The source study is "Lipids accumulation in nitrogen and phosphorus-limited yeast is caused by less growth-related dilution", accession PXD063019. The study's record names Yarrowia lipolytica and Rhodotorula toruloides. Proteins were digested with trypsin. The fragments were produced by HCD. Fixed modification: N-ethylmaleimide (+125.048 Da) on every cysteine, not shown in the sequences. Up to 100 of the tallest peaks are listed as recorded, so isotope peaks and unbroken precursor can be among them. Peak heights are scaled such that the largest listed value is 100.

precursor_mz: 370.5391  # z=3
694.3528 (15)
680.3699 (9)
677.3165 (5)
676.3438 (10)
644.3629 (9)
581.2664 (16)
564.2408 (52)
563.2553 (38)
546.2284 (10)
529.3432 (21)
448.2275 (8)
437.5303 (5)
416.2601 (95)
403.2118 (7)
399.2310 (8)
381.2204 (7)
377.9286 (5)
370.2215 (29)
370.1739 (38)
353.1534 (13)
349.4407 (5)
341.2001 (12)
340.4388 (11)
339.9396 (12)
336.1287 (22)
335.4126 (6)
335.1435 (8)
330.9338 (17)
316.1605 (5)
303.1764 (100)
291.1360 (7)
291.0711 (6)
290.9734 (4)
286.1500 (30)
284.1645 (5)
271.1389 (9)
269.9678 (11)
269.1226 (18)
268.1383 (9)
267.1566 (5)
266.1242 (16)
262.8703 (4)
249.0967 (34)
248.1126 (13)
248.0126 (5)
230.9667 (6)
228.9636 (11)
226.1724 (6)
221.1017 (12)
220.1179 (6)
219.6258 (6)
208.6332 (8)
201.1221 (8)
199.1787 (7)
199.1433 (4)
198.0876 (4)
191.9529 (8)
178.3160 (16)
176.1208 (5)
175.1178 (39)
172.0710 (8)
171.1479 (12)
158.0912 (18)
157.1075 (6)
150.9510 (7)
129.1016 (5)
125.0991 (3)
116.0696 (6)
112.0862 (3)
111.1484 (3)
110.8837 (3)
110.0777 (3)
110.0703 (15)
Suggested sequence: QHSLDLLQR [99%]
Modified residues: none | Monoisotopic mass: 1108.5989 Da | Precursor mass error: -3.1 ppm | Matched intensity: 61% | Bond coverage: 7 of 8 | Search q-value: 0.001 | Observed mass: 1108.595 Da
Peaks accounted for: imm(H) 110.0703; imm(R-NH3) 112.0862; y1-H2O 157.1075; y1-NH3 158.0912; y1 175.1178; y1 13C 176.1208; internal-SL 201.1221; y3²⁺ 208.6332; b2-H2O 248.1126; b2-NH3 249.0967; b2 266.1242; y2-NH3 286.1500; b5²⁺ 291.1360; y2 303.1764; b3-H2O 335.1435; b3-NH3 336.1287; b3 353.1534; y3-NH3 399.2310; y3 416.2601; b4-H2O 448.2275; y4 529.3432; b5-H2O 563.2553; b5-NH3 564.2408; b5 581.2664; y5 644.3629; b6-H2O 676.3438; b6-NH3 677.3165; b6 694.3528